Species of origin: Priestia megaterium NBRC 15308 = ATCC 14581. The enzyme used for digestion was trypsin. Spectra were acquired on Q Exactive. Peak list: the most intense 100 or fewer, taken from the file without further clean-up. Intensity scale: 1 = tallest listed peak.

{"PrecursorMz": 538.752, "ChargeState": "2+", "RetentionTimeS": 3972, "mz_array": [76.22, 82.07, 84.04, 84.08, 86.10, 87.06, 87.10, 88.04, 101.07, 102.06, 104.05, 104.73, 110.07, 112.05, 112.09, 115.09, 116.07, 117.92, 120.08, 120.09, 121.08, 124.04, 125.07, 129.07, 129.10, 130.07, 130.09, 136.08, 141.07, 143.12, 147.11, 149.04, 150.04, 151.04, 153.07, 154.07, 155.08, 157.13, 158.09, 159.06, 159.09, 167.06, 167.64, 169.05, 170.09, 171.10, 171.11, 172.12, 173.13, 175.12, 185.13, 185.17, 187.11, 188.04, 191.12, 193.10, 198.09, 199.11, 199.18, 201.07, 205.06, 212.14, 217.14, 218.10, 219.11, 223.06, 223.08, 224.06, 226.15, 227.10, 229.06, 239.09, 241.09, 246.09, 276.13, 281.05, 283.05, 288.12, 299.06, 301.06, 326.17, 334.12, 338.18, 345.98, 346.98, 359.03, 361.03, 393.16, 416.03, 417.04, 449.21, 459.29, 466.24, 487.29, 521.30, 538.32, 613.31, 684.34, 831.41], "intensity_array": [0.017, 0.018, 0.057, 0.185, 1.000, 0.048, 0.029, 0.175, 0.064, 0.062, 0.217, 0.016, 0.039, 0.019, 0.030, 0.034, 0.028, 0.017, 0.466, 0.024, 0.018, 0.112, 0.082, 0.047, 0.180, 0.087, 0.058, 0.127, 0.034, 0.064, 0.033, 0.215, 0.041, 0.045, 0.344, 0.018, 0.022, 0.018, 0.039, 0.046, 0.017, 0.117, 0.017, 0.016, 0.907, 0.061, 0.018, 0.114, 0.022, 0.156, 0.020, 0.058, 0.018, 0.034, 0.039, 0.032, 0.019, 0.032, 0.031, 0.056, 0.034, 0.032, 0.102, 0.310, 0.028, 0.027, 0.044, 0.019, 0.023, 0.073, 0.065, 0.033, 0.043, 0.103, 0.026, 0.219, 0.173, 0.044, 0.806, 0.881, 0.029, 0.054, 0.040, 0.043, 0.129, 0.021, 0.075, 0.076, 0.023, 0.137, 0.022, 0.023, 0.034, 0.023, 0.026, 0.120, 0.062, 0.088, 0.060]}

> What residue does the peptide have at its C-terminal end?
R, arginine.

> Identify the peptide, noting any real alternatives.
NMFAFQYR
P(correct): 99%

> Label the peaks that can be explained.
84.04 imm. Q-NH3, 87.06 a1, 101.07 imm. Q, 104.05 imm. M, 112.09 imm. R-NH3, 120.08 imm. F, 121.08 imm. F iso1, 136.08 imm. Y, 158.09 y1-NH3, 175.12 y1, 218.10 a2, 229.06 b2-NH3, 246.09 b2, 338.18 y2, 393.16 b3, 449.21 y3-NH3, 466.24 y3, 613.31 y4, 684.34 y5, 831.41 y6

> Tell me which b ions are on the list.
b2 and b3.

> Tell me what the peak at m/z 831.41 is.
Peak at m/z 831.41, assigned y6: the last 6 residues (FAFQYR), charge 1+.

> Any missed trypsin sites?
No missed sites.